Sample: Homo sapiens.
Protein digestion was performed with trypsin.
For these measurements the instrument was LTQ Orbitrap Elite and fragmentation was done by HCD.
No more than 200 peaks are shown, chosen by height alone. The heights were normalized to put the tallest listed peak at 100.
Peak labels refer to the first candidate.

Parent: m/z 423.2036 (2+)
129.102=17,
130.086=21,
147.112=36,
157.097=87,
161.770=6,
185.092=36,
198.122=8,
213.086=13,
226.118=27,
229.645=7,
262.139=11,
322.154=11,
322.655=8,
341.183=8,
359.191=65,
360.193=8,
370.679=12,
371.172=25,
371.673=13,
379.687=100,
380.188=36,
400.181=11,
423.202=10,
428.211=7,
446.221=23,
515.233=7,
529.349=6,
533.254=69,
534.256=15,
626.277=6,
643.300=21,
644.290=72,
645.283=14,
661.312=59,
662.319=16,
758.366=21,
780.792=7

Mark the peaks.
y1 (147.11), y2 (262.14), y3 (359.19), y4 (446.22), y5 (533.25), y6 (661.31), y7 (758.37), y7²⁺ (379.69), b2 (185.09), b4 (400.18), y1-H2O (129.10), y1-NH3 (130.09), y3-H2O (341.18), y4-H2O (428.21), y6-H2O (643.30), y6-NH3 (644.29), y6-H2O²⁺ (322.15), y7-H2O²⁺ (370.68), y7-NH3²⁺ (371.17), a2 (157.10), precursor²⁺ (423.20), internal PQ-CO (198.12), internal PD (213.09), internal PQ (226.12), y6-H2O²⁺ 13C (322.66), y3 13C (360.19), y7-NH3²⁺ 13C (371.67), y7²⁺ 13C (380.19), y5 13C (534.26), y6 13C (662.32)

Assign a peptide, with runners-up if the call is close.
SPQSSPDK - secure

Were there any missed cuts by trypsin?
Count: 0.

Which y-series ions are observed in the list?
y1, y2, y3, y4, y5, y6 and y7.

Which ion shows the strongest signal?
m/z 379.687 = y7²⁺; the last 7 residues (PQSSPDK), charge 2+.